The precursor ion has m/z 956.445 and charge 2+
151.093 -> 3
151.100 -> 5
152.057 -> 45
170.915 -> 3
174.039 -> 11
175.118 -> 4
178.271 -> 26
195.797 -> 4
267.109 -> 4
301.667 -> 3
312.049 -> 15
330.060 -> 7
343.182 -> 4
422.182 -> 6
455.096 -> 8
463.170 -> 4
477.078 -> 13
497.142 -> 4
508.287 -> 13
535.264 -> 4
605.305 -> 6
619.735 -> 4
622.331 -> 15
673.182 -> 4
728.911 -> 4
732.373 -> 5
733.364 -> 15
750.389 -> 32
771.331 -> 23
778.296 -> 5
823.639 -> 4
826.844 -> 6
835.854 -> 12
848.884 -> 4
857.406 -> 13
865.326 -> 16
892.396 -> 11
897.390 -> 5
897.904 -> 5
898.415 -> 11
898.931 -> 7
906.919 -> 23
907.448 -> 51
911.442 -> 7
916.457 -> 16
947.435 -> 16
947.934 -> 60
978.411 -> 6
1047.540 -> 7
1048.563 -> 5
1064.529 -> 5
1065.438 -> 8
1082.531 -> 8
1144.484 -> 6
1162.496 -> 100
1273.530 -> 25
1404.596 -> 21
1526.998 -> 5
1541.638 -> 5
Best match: KLEHNQPSISY[Phospho]IC[Carbamidomethyl]SR - 0.99
Mods: phosphorylation on Y11 and carbamidomethylation on C13
Theoretical neutral mass: 1910.8710 Da
Precursor neutral mass: 1910.875 Da
Residues the ladder does not order: C13-S14
Fragment matches:
151.093 -> 3 unknown
151.100 -> 5 unknown
152.057 -> 45 unknown
170.915 -> 3 unknown
174.039 -> 11 unknown
175.118 -> 4 y1+
178.271 -> 26 unknown
195.797 -> 4 unknown
267.109 -> 4 int. EH
301.667 -> 3 unknown
312.049 -> 15 unknown
330.060 -> 7 unknown
343.182 -> 4 unknown
422.182 -> 6 y3+
455.096 -> 8 unknown
463.170 -> 4 unknown
477.078 -> 13 unknown
497.142 -> 4 unknown
508.287 -> 13 b4+
535.264 -> 4 y4+
605.305 -> 6 b5-NH3+
619.735 -> 4 unknown
622.331 -> 15 b5+
673.182 -> 4 unknown
728.911 -> 4 unknown
732.373 -> 5 b6-H2O+
733.364 -> 15 b6-NH3+
750.389 -> 32 b6+
771.331 -> 23 y12++
778.296 -> 5 y5+
823.639 -> 4 unknown
826.844 -> 6 y13-H2O++
835.854 -> 12 y13++
848.884 -> 4 unknown
857.406 -> 13 unknown
865.326 -> 16 y6+
892.396 -> 11 y14++
897.390 -> 5 unknown
897.904 -> 5 unknown
898.415 -> 11 unknown
898.931 -> 7 unknown
906.919 -> 23 unknown
907.448 -> 51 precursor-H3PO4++
911.442 -> 7 unknown
916.457 -> 16 b8-H2O+
947.435 -> 16 precursor-H2O++
947.934 -> 60 precursor-NH3++
978.411 -> 6 y7+
1047.540 -> 7 unknown
1048.563 -> 5 unknown
1064.529 -> 5 unknown
1065.438 -> 8 y8+
1082.531 -> 8 unknown
1144.484 -> 6 y9-H2O+
1162.496 -> 100 y9+
1273.530 -> 25 y10-NH3+
1404.596 -> 21 y11+
1526.998 -> 5 unknown
1541.638 -> 5 unknown

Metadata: Organisms in this study: Saccharomyces cerevisiae and Homo sapiens. Conditions of this sample: extract: phosphopeptides (Fe(III)-IMAC enrichment). The instrument was Orbitrap Fusion Lumos.